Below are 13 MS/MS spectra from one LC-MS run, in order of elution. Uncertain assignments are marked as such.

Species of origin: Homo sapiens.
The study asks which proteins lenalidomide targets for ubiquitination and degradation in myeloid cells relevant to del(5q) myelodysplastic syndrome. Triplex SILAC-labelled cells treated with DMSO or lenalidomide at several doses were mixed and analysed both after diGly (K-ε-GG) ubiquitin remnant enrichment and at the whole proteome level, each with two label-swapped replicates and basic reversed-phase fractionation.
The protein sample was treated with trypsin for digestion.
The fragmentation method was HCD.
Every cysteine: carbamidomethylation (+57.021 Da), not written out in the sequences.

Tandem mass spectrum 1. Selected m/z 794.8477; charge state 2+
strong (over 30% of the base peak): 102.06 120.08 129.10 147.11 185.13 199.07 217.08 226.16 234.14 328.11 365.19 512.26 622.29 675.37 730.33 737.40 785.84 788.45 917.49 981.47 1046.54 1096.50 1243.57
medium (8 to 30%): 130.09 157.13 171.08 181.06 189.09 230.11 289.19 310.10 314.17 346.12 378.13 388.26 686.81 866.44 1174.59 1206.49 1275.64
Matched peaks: 102.06 is a1; 120.08 is F immonium; 129.10 is y1-H2O; 130.09 is y1-NH3; 147.11 is y1; 189.09 is a2; 199.07 is b2-H2O; 217.08 is b2; 226.16 is PK internal; 234.14 is y2; 328.11 is b3-H2O; 346.12 is b3; 365.19 is y3; 378.13 is FDD internal; 512.26 is y4; 622.29 is y10²⁺; 686.81 is y11²⁺; 730.33 is y12²⁺; 737.40 is y6; 785.84 is p-H2O²⁺; 866.44 is y7; 981.47 is y8; 1096.50 is y9; 1206.49 is b10-H2O; 1243.57 is y10
Rank 1: ESEFDDEPKFMSK
How sure: 0.99
Lower-ranked matches: none found

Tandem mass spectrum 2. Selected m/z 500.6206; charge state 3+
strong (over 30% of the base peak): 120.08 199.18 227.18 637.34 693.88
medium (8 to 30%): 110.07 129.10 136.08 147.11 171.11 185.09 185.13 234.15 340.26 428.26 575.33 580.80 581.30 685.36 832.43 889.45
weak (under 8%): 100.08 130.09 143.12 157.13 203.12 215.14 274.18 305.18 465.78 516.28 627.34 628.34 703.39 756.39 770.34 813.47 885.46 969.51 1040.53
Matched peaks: 129.10 is y1-H2O; 130.09 is y1-NH3; 147.11 is y1; 199.18 is a2; 227.18 is b2; 234.15 is y2; 305.18 is y3; 340.26 is b3; 516.28 is y9²⁺; 580.80 is y10²⁺; 581.30 is y10²⁺ iso1; 628.34 is y11-H2O²⁺; 637.34 is y11²⁺; 693.88 is y12²⁺
Rank 1: LLLERLDEVNASK
How sure: 0.99
Lower-ranked matches: none found

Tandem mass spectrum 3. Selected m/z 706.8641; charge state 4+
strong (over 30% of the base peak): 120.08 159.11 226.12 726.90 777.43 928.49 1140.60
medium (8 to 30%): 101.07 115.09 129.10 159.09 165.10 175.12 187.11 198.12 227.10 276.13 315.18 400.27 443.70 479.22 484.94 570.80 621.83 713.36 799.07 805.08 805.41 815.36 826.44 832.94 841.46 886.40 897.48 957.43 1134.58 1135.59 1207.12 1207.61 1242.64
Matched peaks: 101.07 is Q immonium; 120.08 is F immonium; 159.09 is W immonium; 159.11 is a2; 175.12 is y1; 187.11 is b2; 198.12 is PQ-CO internal; 226.12 is PQ internal; 227.10 is PE internal; 315.18 is WK internal; 400.27 is y3; 484.94 is y12³⁺; 621.83 is y10²⁺; 726.90 is y12²⁺; 777.43 is y13²⁺; 805.08 is y21³⁺; 805.41 is y21³⁺ iso1; 832.94 is y14-NH3²⁺; 841.46 is y14²⁺; 928.49 is y8; 1207.12 is y21²⁺; 1207.61 is y21²⁺ iso1
Rank 1: SVPQPEFSEAAQTPLWKPQSSEPKR
How sure: 0.90
Lower-ranked matches: none found

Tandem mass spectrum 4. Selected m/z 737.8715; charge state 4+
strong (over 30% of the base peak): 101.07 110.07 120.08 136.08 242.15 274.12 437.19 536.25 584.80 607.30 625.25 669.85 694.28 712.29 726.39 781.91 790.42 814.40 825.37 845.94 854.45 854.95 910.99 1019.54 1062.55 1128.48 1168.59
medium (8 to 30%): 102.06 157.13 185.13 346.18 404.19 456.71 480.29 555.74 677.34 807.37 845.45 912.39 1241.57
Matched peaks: 101.07 is Q immonium; 102.06 is E immonium; 110.07 is H immonium; 242.15 is LQ internal; 274.12 is LC internal; 404.19 is b8-H2O²⁺; 456.71 is b9²⁺; 555.74 is b11-H2O²⁺; 584.80 is y10²⁺; 625.25 is b6; 669.85 is y12²⁺; 677.34 is y6; 694.28 is b7-H2O; 712.29 is b7; 726.39 is y13²⁺; 781.91 is y14-NH3²⁺; 790.42 is y14²⁺; 814.40 is y7; 825.37 is b8; 845.45 is y15-H2O²⁺; 845.94 is y15-NH3²⁺; 854.45 is y15²⁺; 854.95 is y15²⁺ iso1; 910.99 is y16²⁺; 912.39 is b9; 1062.55 is y19²⁺; 1128.48 is b11; 1168.59 is y10; 1241.57 is b12
Rank 1: HSVDGESLSSELQQLGLPKEHAASLCR
How sure: 0.90
Lower-ranked matches: none found

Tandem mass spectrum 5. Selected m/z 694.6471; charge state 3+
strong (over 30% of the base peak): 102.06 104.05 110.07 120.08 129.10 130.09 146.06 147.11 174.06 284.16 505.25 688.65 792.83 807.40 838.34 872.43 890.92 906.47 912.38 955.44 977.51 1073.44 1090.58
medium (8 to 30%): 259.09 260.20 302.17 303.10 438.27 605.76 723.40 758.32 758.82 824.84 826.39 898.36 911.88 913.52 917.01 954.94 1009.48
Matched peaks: 102.06 is E immonium; 104.05 is M immonium; 110.07 is H immonium; 120.08 is F immonium; 129.10 is y1-H2O; 130.09 is y1-NH3; 146.06 is a1; 147.11 is y1; 174.06 is b1; 259.09 is EE internal; 260.20 is y2; 303.10 is b2; 505.25 is y8²⁺; 605.76 is b9²⁺; 688.65 is p-H2O³⁺; 758.32 is b12²⁺; 758.82 is b12²⁺ iso1; 838.34 is b13²⁺; 872.43 is y7; 911.88 is b14²⁺; 912.38 is b14²⁺ iso1; 954.94 is y15²⁺; 955.44 is y15²⁺ iso1; 1009.48 is y8; 1073.44 is b8
Rank 1: (ac)-MEEVRCPEHGTFCFLK
How sure: 0.99
Lower-ranked matches: none found

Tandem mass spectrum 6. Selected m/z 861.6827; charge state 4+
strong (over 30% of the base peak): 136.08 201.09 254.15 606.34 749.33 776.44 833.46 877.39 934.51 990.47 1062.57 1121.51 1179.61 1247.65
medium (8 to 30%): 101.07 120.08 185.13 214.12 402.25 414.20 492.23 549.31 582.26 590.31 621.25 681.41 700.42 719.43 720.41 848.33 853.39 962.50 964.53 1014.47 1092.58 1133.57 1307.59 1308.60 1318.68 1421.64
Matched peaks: 101.07 is Q immonium; 120.08 is F immonium; 136.08 is Y immonium; 254.15 is b3-H2O; 402.25 is y3; 549.31 is y4; 590.31 is b12²⁺; 606.34 is y5; 681.41 is b7; 719.43 is y6; 776.44 is y7; 833.46 is y8; 934.51 is y9; 964.53 is b10; 1062.57 is y10; 1092.58 is b11; 1179.61 is b12; 1247.65 is y13; 1318.68 is y14
Rank 1: GTLPGRVPADQSPAGSGAYEDVAGGAQTGGLGFNLR
How sure: 0.90
Lower-ranked matches: none found

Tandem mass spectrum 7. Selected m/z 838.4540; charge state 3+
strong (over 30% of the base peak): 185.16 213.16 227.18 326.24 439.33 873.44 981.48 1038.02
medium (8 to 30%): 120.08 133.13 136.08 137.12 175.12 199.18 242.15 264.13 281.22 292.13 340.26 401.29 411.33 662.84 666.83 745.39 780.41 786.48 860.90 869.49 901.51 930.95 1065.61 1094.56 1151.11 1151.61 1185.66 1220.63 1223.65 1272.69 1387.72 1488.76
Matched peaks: 175.12 is y1; 185.16 is a2; 199.18 is LI-CO internal; 213.16 is b2; 227.18 is LI internal; 326.24 is b3; 340.26 is LII internal; 401.29 is y3; 411.33 is a4; 439.33 is b4; 780.41 is y15²⁺; 786.48 is y7; 873.44 is y17²⁺; 901.51 is y8; 930.95 is y18²⁺; 981.48 is y19²⁺; 1038.02 is y20²⁺; 1094.56 is y21²⁺; 1151.11 is y22²⁺; 1151.61 is y22²⁺ iso1; 1185.66 is y11; 1223.65 is b12-H2O; 1272.69 is y12; 1387.72 is y13; 1488.76 is y14
Rank 1: VLIIITDGEATDSGNIDAAKDIIR
How sure: 0.99
Lower-ranked matches: none found

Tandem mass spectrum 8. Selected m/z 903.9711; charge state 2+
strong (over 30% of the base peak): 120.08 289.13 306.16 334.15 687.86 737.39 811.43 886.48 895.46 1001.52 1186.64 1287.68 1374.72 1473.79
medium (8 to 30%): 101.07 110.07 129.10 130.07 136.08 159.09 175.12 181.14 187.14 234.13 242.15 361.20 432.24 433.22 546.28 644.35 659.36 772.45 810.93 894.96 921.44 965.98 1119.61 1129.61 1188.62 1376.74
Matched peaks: 120.08 is F immonium; 159.09 is W immonium; 175.12 is y1; 306.16 is a2; 334.15 is b2; 361.20 is y2; 432.24 is y3; 433.22 is b3; 546.28 is y4; 644.35 is y11²⁺; 659.36 is y5; 687.86 is y12²⁺; 737.39 is y13²⁺; 772.45 is y6; 810.93 is y14²⁺; 811.43 is y14²⁺ iso1; 886.48 is y7; 894.96 is p-H2O²⁺; 895.46 is p-NH3²⁺; 921.44 is b8; 1001.52 is y8; 1129.61 is y9; 1186.64 is y10; 1287.68 is y11; 1374.72 is y12; 1473.79 is y13
Rank 1: WFVSTGKDNLLNAWR
How sure: 0.99
Lower-ranked matches: none found

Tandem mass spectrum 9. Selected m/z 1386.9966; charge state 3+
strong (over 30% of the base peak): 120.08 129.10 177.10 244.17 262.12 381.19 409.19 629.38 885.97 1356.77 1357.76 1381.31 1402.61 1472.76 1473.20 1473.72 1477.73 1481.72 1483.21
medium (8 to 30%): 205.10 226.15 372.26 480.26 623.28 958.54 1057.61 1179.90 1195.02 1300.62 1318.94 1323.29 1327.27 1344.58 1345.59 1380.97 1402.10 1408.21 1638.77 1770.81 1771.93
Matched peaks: 120.08 is F immonium; 129.10 is y1-H2O; 177.10 is a2; 205.10 is b2; 226.15 is y2-H2O; 244.17 is y2; 262.12 is b3; 372.26 is y3; 381.19 is a4; 409.19 is b4; 623.28 is b6; 629.38 is y5; 885.97 is y16²⁺; 958.54 is y8; 1057.61 is y9; 1195.02 is b22²⁺; 1344.58 is b25²⁺; 1356.77 is y12; 1380.97 is p-H2O³⁺; 1381.31 is p-NH3³⁺; 1402.10 is b26²⁺; 1402.61 is b26²⁺ iso1; 1408.21 is y26²⁺
Rank 1: GFGFVDFNSEEDAKAAKEAMEDGEIDGNKVTLDWAKPK
How sure: 0.90
Lower-ranked matches: none found

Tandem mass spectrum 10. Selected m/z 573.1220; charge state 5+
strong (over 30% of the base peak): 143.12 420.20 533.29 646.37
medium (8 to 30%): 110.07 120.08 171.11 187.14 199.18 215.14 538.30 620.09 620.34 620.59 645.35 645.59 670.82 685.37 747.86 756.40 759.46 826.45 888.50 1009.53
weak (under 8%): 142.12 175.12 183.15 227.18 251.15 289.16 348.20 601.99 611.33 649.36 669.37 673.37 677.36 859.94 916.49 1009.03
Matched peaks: 110.07 is H immonium; 143.12 is a2; 171.11 is b2; 175.12 is y1; 187.14 is LT-CO internal; 199.18 is LL-CO internal; 215.14 is LT internal; 227.18 is LL internal; 251.15 is LH internal; 289.16 is y2; 348.20 is PLH internal; 420.20 is y3; 533.29 is y4; 646.37 is y5; 756.40 is y20³⁺; 759.46 is y6; 826.45 is y22³⁺; 888.50 is y7; 1009.03 is y18²⁺; 1009.53 is y18²⁺ iso1
Rank 1: GLLTPLHLAAGNRDSKDTLELLLMNR
How sure: 0.90
Lower-ranked matches: none found

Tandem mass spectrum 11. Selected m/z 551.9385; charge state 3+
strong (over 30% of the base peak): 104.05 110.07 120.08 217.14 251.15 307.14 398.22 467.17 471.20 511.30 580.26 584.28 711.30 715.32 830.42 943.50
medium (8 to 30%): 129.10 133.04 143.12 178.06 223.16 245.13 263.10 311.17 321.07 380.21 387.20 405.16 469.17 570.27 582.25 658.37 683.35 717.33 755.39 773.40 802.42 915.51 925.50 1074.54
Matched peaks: 104.05 is M immonium; 110.07 is H immonium; 120.08 is F immonium; 129.10 is y1-H2O; 133.04 is C(cam) immonium; 217.14 is LM-CO internal; 223.16 is a2; 245.13 is LM internal; 251.15 is b2; 263.10 is FD internal; 307.14 is y2; 321.07 is CC internal; 380.21 is b3-H2O; 387.20 is b6²⁺; 398.22 is b3; 405.16 is MIC internal; 467.17 is y3; 511.30 is b4; 580.26 is y4; 658.37 is b5; 711.30 is y5; 755.39 is b6-H2O; 773.40 is b6; 802.42 is a7; 830.42 is b7; 915.51 is a8; 925.50 is b8-H2O; 943.50 is b8; 1074.54 is b9
Rank 1: HIFLFDGLMICCK
How sure: 0.99
Lower-ranked matches: none found

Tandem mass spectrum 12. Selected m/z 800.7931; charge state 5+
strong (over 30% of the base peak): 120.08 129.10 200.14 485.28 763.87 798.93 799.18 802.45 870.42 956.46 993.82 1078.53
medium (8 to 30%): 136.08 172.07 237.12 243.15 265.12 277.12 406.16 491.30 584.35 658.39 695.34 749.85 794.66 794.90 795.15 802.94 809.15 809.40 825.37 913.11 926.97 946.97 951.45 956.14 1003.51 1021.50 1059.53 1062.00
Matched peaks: 120.08 is F immonium; 136.08 is Y immonium; 200.14 is b2; 406.16 is FEE internal; 658.39 is y6; 695.34 is y12²⁺; 763.87 is y13²⁺; 825.37 is b7; 913.11 is y23³⁺; 956.46 is y9-NH3; 993.82 is y25³⁺; 1021.50 is b9
Rank 1: AKFEEYGPVIECDIVKDYAFVHMERAEDAVEAIR
How sure: 0.60
Lower-ranked matches: none found

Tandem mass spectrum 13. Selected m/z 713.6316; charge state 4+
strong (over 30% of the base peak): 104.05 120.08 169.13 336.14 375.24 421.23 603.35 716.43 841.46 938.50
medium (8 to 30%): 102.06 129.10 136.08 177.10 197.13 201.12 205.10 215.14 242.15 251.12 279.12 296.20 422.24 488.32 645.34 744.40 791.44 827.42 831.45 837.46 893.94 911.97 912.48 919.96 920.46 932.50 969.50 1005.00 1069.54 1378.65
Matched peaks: 102.06 is E immonium; 104.05 is M immonium; 120.08 is F immonium; 169.13 is PV-CO internal; 177.10 is FG-CO internal; 197.13 is PV internal; 201.12 is IS internal; 205.10 is FG internal; 251.12 is a2; 279.12 is b2; 296.20 is PVV internal; 336.14 is b3; 375.24 is y3; 488.32 is y4; 603.35 is y5; 645.34 is b6; 716.43 is y6; 744.40 is b7; 827.42 is y14²⁺; 919.96 is y16²⁺; 920.46 is y16²⁺ iso1; 932.50 is y8; 969.50 is y17²⁺; 1005.00 is y18²⁺; 1378.65 is y12
Rank 1: MFGIPVVVAVNAFKTDTESELDLISR
How sure: 0.99
Lower-ranked matches: none found